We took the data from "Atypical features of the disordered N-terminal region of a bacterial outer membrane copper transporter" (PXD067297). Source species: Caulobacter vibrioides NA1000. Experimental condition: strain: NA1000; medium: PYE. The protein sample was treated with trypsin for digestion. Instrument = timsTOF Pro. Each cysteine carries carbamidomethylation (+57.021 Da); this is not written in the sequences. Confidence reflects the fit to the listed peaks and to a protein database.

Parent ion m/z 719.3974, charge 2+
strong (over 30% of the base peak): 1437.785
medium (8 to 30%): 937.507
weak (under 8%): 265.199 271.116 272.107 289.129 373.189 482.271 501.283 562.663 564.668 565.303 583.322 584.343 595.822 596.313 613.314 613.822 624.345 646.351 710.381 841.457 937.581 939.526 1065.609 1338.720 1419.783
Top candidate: VLCKPGSITPHTK - 99%
Calculated monoisotopic mass: 1436.7810 Da | Error: -0.5 ppm | Explained intensity: 86% | Bonds covered: 8 of 12 | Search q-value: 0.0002 | Source protein: Elongation factor Tu (tufA, Q99QM0) | Position in protein: 294-306 | Taxon: Caulobacter vibrioides | Observed mass: 1436.780 Da | Residues whose order the peaks leave open: P5-I8, P10-H11
Annotation: b3 = 373.19; y4 = 482.27; b4 = 501.28; y5-H2O = 565.30; y5 = 583.32; b11(2+) = 595.82; y11(2+) = 613.31; b12(2+) = 646.35; precursor-H2O(2+) = 710.38; y9 = 937.51; y10 = 1065.61; y12 = 1338.72; precursor = 1437.79